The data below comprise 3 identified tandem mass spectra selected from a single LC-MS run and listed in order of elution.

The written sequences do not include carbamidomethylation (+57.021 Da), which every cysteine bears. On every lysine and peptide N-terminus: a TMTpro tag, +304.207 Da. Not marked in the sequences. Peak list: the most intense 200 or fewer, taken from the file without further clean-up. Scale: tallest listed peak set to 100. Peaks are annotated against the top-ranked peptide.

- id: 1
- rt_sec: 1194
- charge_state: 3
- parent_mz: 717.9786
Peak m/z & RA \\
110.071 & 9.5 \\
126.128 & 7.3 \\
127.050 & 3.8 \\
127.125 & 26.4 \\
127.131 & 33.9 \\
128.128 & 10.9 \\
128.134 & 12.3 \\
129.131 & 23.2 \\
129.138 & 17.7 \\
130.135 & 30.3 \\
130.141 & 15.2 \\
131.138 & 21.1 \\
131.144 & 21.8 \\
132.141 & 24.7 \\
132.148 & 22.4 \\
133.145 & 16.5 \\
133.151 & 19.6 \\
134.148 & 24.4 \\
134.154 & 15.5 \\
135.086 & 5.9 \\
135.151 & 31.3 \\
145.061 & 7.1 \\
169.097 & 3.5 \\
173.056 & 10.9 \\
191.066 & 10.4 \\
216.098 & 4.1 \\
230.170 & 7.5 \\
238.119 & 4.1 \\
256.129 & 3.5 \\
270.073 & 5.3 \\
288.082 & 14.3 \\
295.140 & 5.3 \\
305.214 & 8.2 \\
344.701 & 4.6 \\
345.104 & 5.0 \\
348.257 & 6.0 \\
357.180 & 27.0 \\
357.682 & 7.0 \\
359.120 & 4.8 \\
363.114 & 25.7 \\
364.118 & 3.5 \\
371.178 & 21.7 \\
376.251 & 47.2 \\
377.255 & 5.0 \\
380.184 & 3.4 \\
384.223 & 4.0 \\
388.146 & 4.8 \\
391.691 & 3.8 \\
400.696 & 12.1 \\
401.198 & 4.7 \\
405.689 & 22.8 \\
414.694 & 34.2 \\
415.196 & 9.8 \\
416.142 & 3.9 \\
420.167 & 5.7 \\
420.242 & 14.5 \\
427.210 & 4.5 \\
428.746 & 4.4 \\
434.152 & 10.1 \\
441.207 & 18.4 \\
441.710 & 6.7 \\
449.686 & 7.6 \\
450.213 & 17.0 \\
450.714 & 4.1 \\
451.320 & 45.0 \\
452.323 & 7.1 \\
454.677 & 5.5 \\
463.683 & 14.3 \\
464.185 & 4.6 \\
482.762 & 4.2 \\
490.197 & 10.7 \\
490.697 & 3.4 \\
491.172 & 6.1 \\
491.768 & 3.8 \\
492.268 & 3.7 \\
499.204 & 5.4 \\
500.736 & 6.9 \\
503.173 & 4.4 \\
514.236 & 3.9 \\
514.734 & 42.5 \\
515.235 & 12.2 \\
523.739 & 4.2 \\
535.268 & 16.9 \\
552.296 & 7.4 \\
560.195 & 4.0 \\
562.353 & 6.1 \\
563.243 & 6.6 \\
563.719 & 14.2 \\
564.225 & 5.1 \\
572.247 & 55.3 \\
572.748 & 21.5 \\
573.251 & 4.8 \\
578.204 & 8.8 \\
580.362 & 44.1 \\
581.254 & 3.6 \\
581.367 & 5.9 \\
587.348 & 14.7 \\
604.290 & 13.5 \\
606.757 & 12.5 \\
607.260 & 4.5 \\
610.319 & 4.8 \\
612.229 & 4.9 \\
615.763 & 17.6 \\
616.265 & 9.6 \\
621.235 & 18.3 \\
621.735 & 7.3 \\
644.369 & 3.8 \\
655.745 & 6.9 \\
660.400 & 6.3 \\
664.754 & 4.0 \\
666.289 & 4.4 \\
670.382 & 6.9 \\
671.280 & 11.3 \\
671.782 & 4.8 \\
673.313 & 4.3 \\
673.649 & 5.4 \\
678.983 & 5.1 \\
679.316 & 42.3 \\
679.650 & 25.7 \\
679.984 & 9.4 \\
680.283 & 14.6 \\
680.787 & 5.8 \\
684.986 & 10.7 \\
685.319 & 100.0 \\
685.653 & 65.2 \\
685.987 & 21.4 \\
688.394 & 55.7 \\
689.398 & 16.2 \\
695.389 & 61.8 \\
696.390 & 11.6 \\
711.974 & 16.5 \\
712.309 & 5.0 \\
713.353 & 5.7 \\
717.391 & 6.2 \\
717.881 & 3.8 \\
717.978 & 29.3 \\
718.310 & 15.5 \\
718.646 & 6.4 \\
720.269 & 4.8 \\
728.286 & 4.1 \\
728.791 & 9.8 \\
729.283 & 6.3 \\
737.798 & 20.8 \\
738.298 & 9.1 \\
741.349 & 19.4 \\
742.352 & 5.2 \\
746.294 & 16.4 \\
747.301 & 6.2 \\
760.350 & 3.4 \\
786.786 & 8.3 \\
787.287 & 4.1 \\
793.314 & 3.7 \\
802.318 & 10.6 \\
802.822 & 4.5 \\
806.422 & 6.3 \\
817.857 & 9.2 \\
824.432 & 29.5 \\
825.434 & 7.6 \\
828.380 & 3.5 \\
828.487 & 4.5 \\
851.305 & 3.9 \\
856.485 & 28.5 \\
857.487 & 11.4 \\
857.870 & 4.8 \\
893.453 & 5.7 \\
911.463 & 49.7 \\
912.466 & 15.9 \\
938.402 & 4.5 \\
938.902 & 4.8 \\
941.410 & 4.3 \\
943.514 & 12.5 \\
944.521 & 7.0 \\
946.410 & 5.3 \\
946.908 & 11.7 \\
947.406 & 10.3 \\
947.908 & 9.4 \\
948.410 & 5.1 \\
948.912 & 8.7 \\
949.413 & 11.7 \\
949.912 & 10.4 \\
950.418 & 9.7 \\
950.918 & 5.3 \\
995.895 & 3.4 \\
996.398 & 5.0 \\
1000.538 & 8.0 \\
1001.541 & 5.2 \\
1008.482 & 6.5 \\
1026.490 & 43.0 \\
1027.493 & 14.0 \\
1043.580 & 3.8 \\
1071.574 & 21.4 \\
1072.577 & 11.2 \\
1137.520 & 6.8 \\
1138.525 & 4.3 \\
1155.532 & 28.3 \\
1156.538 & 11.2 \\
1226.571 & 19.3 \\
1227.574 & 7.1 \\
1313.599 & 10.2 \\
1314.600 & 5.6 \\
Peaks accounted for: y1 451.320; y2 580.362; y3 695.389; y4 824.432; y5 911.463; y6 1026.490; y7 1155.532; y8 1226.571; y9 1313.599; b1 420.242; b2 535.268; b4++ 420.167; b5++ 463.683; b6++ 499.204; b7++ 563.719; b8++ 621.235; b9++ 664.754; b11++ 786.786; b12++ 851.305; y2-H2O 562.353; y4-H2O 806.422; y5-H2O 893.453; y6-H2O 1008.482; y7-H2O 1137.520; y11-H3PO4++ 760.350; y12-H3PO4++ 817.857; b3-H3PO4 604.290; b4-H3PO4 741.349; b4-H3PO4++ 371.178; b5-H3PO4 828.380; b5-H3PO4++ 414.694; b5-H2O++ 454.677; b6-H3PO4++ 450.213; b6-H2O++ 490.197; b7-H3PO4++ 514.734; b8-H3PO4++ 572.247; b8-H2O++ 612.229; b9-H3PO4++ 615.763; b9-H2O++ 655.745; b10-H3PO4++ 680.283; b10-H2O++ 720.269; b11-H3PO4++ 737.798; b12-H3PO4++ 802.318; parent-H3PO4+++ 685.319; parent-H2O+++ 711.974; parent+++ 717.978; H immonium 110.071; cleaved tag 305.214; reporter ion 126.128; reporter ion 127.125; reporter ion 127.131; reporter ion 128.128; reporter ion 128.134; reporter ion 129.131; reporter ion 129.138; reporter ion 130.135; reporter ion 130.141; reporter ion 131.138; reporter ion 131.144; reporter ion 132.141; reporter ion 132.148; reporter ion 133.145; reporter ion 133.151; reporter ion 134.148; reporter ion 134.154; reporter ion 135.151; b5-H3PO4++ M+1 415.196; b6-H3PO4++ M+1 450.714; y1 M+1 452.323; b5++ M+1 464.185; b6-H2O++ M+1 490.697; b7-H3PO4++ M+1 515.235; b7++ M+1 564.225; b8-H3PO4++ M+1 572.748; b8-H3PO4++ M+2 573.251; y2 M+1 581.367; b9-H3PO4++ M+1 616.265; b8++ M+1 621.735; b10-H3PO4++ M+1 680.787; parent-H3PO4+++ M+1 685.653; parent-H3PO4+++ M+2 685.987; y3 M+1 696.390; parent-H2O+++ M+1 712.309; parent+++ M+1 718.310; parent+++ M+2 718.646; b11-H3PO4++ M+1 738.298; b4-H3PO4 M+1 742.352; b11++ M+1 787.287; b12-H3PO4++ M+1 802.822; y4 M+1 825.434; y5 M+1 912.466; y6 M+1 1027.493; y7-H2O M+1 1138.525; y7 M+1 1156.538; y8 M+1 1227.574; y9 M+1 1314.600
Interpretation: DDS[Phospho]HSAEDSEDEK (prob. 0.99)
Modified residues: phosphorylation on S3; Matched intensity: 64%; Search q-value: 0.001; Order not fixed by the main ion series: S3-H4

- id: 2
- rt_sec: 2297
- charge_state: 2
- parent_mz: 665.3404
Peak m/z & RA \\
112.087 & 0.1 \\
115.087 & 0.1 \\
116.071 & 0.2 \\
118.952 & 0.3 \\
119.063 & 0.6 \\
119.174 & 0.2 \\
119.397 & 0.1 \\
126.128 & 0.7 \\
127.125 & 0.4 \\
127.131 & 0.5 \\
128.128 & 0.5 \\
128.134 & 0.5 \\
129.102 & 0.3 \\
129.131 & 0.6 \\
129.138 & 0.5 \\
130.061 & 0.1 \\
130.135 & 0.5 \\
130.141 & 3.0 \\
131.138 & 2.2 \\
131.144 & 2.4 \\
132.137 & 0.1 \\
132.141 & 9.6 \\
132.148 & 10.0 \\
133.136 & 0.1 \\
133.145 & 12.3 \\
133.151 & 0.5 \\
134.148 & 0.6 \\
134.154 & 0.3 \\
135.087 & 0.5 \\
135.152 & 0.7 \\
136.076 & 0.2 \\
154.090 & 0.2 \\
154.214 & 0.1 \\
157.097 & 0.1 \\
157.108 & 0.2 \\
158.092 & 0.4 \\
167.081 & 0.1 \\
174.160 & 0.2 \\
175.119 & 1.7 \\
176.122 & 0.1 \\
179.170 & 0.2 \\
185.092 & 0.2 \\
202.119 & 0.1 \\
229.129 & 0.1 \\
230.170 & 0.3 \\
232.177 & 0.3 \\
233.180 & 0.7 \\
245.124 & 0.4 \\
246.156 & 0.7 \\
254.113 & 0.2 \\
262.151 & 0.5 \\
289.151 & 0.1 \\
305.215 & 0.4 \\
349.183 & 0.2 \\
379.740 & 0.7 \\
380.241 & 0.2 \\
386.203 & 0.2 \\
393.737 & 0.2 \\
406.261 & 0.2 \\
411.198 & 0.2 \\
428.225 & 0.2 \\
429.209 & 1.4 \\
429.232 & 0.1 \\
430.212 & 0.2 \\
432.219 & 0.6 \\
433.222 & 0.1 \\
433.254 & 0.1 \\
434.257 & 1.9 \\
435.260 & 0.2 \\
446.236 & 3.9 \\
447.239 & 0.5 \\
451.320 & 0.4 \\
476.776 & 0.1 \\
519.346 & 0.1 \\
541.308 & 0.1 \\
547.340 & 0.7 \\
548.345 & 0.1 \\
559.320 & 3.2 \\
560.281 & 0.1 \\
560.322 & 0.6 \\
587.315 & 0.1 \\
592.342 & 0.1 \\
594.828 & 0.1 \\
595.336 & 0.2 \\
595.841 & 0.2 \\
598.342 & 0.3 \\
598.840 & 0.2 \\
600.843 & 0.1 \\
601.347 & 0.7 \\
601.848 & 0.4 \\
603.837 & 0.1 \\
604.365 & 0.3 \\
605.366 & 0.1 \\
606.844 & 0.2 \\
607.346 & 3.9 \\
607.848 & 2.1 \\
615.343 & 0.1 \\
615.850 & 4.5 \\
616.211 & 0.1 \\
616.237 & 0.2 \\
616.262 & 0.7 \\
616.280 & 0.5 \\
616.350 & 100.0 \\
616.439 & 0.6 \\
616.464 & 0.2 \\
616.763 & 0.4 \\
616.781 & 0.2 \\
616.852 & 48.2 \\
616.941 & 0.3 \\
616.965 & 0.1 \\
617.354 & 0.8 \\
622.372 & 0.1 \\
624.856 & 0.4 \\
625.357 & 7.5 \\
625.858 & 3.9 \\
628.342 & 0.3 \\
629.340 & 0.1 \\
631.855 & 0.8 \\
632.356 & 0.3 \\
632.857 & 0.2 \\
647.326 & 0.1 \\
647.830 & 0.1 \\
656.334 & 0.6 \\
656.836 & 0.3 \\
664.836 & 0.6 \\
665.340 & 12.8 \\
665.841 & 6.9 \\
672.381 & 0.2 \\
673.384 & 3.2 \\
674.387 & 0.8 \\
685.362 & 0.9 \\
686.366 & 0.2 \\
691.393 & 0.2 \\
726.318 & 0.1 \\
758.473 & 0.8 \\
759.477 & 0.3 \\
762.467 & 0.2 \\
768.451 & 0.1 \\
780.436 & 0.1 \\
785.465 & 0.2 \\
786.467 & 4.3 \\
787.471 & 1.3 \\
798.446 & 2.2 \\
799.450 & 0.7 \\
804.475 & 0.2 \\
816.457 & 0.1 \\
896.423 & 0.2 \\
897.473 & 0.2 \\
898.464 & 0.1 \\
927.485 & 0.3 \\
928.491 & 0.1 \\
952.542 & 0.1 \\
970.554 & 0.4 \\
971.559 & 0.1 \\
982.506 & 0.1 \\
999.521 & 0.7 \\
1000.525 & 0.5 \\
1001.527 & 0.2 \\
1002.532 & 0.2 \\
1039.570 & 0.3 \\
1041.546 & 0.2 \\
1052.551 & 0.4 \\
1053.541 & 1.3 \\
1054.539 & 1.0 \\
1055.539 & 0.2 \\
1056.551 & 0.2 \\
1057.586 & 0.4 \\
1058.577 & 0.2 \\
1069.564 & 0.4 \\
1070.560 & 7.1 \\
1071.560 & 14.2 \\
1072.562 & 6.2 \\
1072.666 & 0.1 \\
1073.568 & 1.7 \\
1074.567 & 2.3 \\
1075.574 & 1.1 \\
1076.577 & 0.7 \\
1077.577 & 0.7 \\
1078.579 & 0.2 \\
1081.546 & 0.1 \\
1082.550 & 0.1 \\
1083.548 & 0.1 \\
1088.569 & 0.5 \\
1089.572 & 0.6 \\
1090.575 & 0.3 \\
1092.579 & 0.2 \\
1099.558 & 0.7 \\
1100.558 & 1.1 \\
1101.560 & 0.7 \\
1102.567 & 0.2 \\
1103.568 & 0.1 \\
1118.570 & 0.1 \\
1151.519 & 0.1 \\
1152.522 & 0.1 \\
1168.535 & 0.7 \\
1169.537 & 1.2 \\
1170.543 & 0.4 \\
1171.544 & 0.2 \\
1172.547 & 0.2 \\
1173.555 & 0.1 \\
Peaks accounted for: y1 175.119; y2 262.151; y3 349.183; y4 446.236; y5 559.320; y6 726.318; y8 896.423; b1 434.257; b2 547.340; b3 604.365; y1-H2O 157.108; y1-NH3 158.092; y2-NH3 245.124; y4-H2O 428.225; y4-NH3 429.209; y5-H2O 541.308; y6-H3PO4 628.342; y7-H3PO4 685.362; y8-H3PO4 798.446; b4-H3PO4 673.384; b5-H3PO4 786.467; b7-H3PO4 970.554; b8-H3PO4 1057.586; a1 406.261; a2 519.346; parent-H3PO4++ 616.350; parent-H2O++ 656.334; parent++ 665.340; int(PS-CO) 157.097; int(PS-H2O) 167.081; int(PS) 185.092; R-NH3 immonium 112.087; cleaved tag 305.215; reporter ion 126.128; reporter ion 127.125; reporter ion 127.131; reporter ion 128.128; reporter ion 128.134; reporter ion 129.131; reporter ion 129.138; reporter ion 130.135; reporter ion 130.141; reporter ion 131.138; reporter ion 131.144; reporter ion 132.137; reporter ion 132.141; reporter ion 132.148; reporter ion 133.145; reporter ion 133.151; reporter ion 134.148; reporter ion 134.154; reporter ion 135.152; y1 M+1 176.122; y4-H2O M+1 429.232; y4-NH3 M+1 430.212; b1 M+1 435.260; y4 M+1 447.239; b2 M+1 548.345; y5 M+1 560.322; b3 M+1 605.366; y6-H3PO4 M+1 629.340; parent-H2O++ M+1 656.836; parent++ M+1 665.841; b4-H3PO4 M+1 674.387; y7-H3PO4 M+1 686.366; b5-H3PO4 M+1 787.471; y8-H3PO4 M+1 799.450; b7-H3PO4 M+1 971.559
Interpretation: ELGS[Phospho]LPSSR (prob. 0.90)
Modified residues: phosphorylation on S4; Matched intensity: 59%; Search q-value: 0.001; Order not fixed by the main ion series: none

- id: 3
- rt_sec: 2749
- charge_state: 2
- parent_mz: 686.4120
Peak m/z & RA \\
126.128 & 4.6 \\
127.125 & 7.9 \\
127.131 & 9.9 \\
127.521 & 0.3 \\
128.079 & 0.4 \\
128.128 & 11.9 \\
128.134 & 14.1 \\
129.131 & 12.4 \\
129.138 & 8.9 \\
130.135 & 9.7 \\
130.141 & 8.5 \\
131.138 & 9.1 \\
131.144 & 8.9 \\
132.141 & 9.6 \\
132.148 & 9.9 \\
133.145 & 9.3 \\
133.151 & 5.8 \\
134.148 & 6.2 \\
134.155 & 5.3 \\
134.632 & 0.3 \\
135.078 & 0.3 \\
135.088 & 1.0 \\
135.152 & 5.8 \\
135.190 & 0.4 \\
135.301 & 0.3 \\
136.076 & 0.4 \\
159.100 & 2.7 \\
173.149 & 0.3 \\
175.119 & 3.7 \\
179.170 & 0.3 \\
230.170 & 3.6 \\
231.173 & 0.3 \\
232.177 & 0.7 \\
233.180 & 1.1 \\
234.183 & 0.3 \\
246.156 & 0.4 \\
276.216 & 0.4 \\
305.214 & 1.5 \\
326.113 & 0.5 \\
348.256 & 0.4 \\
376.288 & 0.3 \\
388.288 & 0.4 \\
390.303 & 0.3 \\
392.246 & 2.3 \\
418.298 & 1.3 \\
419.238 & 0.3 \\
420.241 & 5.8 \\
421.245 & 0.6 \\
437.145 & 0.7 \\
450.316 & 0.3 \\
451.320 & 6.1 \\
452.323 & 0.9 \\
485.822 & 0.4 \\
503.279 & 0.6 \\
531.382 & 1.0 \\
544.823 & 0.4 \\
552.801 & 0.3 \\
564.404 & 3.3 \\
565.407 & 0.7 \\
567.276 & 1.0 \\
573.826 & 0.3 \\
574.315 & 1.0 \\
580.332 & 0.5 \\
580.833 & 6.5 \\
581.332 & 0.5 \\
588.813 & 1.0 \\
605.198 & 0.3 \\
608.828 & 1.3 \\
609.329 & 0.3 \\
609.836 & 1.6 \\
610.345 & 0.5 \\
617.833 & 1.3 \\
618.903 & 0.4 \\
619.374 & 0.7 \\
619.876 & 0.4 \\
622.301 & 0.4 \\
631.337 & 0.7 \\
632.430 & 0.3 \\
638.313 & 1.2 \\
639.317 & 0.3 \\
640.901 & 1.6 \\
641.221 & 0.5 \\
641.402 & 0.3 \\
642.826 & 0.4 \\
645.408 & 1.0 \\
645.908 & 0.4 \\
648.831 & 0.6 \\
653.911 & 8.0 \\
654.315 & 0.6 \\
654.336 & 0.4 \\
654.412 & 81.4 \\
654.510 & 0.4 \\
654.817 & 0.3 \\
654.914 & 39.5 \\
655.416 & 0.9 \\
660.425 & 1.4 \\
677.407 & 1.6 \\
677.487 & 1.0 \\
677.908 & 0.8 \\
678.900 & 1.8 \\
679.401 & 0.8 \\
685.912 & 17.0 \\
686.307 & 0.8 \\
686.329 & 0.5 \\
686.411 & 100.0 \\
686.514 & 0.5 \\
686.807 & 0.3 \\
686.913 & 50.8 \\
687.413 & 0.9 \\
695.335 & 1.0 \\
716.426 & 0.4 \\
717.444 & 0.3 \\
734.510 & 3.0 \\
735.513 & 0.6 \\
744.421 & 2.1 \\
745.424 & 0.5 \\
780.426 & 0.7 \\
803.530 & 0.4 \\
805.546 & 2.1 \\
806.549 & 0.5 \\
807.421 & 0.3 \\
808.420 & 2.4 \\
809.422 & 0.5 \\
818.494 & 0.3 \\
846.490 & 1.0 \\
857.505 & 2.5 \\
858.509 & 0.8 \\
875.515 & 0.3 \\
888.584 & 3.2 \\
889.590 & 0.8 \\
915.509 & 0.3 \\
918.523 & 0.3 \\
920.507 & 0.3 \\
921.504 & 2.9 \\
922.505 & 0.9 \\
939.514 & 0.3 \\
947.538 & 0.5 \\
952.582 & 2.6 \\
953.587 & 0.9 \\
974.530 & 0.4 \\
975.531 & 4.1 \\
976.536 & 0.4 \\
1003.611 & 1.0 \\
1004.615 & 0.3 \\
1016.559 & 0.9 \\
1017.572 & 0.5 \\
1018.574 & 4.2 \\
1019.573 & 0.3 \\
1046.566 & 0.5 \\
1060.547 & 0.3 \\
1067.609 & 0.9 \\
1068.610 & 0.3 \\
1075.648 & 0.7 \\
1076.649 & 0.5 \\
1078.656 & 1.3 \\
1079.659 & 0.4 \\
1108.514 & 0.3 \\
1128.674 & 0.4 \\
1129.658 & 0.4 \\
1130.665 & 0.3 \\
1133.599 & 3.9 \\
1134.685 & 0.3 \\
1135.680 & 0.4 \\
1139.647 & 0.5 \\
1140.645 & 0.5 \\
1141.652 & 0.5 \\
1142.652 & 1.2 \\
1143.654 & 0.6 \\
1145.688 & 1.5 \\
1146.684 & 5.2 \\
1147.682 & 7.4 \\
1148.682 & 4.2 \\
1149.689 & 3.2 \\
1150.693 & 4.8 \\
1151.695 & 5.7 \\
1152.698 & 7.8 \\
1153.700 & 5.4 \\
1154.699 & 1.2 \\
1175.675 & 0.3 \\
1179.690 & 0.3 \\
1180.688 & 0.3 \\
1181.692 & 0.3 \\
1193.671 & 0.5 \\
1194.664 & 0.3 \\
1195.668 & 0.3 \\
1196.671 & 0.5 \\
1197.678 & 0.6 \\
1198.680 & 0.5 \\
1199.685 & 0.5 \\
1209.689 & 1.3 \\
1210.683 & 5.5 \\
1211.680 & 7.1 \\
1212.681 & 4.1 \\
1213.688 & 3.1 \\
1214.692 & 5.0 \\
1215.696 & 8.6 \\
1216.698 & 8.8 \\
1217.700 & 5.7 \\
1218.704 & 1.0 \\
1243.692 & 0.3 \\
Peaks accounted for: y1 451.320; y2 564.404; y3 677.487; y4 734.510; y5 805.546; y6 952.582; b1 420.241; b2 567.276; b3 638.313; b4 695.335; b5 808.420; b6 921.504; y6-CH4SO 888.584; b2-CH4SO 503.279; b3-CH4SO 574.315; b4-CH4SO 631.337; b5-CH4SO 744.421; b6-CH4SO 857.505; a1 392.246; a5 780.426; parent-CH4SO++ 654.412; parent-H2O++ 677.407; parent++ 686.411; cleaved tag 305.214; reporter ion 126.128; reporter ion 127.125; reporter ion 127.131; reporter ion 128.128; reporter ion 128.134; reporter ion 129.131; reporter ion 129.138; reporter ion 130.135; reporter ion 130.141; reporter ion 131.138; reporter ion 131.144; reporter ion 132.141; reporter ion 132.148; reporter ion 133.145; reporter ion 133.151; reporter ion 134.148; reporter ion 134.155; reporter ion 135.152; b1 M+1 421.245; y1 M+1 452.323; y2 M+1 565.407; b3 M+1 639.317; parent-CH4SO++ M+1 654.914; parent-CH4SO++ M+2 655.416; parent-H2O++ M+1 677.908; parent++ M+1 686.913; parent++ M+2 687.413; y4 M+1 735.513; b5-CH4SO M+1 745.424; y5 M+1 806.549; b5 M+1 809.422; b6-CH4SO M+1 858.509; y6-CH4SO M+1 889.590; b6 M+1 922.505; y6 M+1 953.587
Interpretation: DM[Oxidation]AGLLK (prob. 0.90)
Modified residues: oxidation on M2; Matched intensity: 70%; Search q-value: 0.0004; Order not fixed by the main ion series: none

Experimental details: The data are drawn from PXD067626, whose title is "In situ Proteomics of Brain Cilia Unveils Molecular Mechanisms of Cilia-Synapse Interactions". Sample species: Mus musculus. Digested with trypsin. Fragmentation by HCD.